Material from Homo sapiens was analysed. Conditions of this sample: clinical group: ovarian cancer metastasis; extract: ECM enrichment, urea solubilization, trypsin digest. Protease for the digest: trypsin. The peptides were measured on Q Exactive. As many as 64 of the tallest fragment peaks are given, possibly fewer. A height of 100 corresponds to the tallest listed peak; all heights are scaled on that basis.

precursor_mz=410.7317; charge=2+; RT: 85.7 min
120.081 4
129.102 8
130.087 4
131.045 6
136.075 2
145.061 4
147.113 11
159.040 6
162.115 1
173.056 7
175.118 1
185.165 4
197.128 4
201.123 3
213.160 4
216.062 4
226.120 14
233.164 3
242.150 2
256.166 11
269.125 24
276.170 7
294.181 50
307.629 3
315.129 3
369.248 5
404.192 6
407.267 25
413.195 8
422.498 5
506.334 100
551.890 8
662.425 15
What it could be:
#1 (carb)-DGVVLFK [0.90]
Molecular formula: C38H61N9O11; Explained intensity: 74%; Bond coverage: 6 of 6; Protein match: Protein disulfide-isomerase (P4HB, P07237); Taxon: Homo sapiens; Measured neutral mass: 819.449 Da; Order taken from the database: none
Assigned peaks:
y(4) 506.334
y(2) 294.181
y(3) 407.267
y(6) 662.425
internal-GVV 256.166
y(1) 147.113
y(1)-H2O 129.102
y(2)-H2O 276.170
a(1) 131.045
b(1) 159.040
internal-GVVL 369.248
y(1)-NH3 130.087
internal-VL 213.160
internal-VL-CO 185.165
b(2) 216.062
imm F 120.081
b(3) 315.129